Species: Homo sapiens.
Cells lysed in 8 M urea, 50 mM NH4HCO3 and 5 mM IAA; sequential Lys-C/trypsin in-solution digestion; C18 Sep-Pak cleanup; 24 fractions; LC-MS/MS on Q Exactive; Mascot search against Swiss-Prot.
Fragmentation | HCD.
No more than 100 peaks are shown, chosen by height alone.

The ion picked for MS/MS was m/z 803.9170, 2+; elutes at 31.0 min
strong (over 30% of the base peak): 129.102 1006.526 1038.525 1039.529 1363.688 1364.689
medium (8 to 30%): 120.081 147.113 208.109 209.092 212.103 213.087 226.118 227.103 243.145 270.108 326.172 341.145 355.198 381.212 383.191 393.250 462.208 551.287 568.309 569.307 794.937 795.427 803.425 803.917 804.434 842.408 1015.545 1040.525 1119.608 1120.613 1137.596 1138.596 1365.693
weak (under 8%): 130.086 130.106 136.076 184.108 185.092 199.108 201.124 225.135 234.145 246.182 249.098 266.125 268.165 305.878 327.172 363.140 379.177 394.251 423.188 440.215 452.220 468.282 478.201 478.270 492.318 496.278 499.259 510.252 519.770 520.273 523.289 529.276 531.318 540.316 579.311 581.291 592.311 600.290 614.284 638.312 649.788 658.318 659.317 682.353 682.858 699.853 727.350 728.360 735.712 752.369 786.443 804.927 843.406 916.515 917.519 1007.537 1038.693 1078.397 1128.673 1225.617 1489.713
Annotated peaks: y(1) at 147.113, y(2) at 234.145, y(3) at 381.212, y(4) at 510.252, y(5) at 581.291, y(6) at 728.360, y(7) at 842.408, y(9) at 1038.525, y(9)++ at 519.770, y(10) at 1137.596, y(12) at 1363.688, y(12)++ at 682.353, b(2) at 243.145, b(5) at 568.309, b(11) at 1225.617, y(1)-H2O at 129.102, y(1)-NH3 at 130.086, b(2)-H2O at 225.135, b(2)-NH3 at 226.118, b(4)-NH3 at 452.220, b(5)-NH3 at 551.287, a(5) at 540.316, internal-PEV at 326.172, internal-NPE at 341.145, internal-NPEV at 440.215, internal-PVNFA at 529.276, internal-PVNFAE at 658.318, Imm-F at 120.081, y(1)-H2O 13C at 130.106, internal-PEV 13C at 327.172, y(9)++ 13C at 520.273, b(5) 13C at 569.307, internal-PVNFAE 13C at 659.317, y(12)++ 13C at 682.858, y(7) 13C at 843.406, y(9) 13C at 1039.529, y(9) 13C2 at 1040.525, y(10) 13C at 1138.596, y(12) 13C at 1364.689, y(12) 13C2 at 1365.693
Top candidate: KNPEVPVNFAEFSK selected as M+1 [90%]
Modifications: none
Elemental formula: C74H112N18O22
Theoretical neutral mass: 1604.8199 Da
Backbone bonds with an ion: 10 of 13
Source protein: High mobility group protein B3 (HMGB3, O15347)
Residues the ladder does not order: K1-N2, P3-E4, P6-V7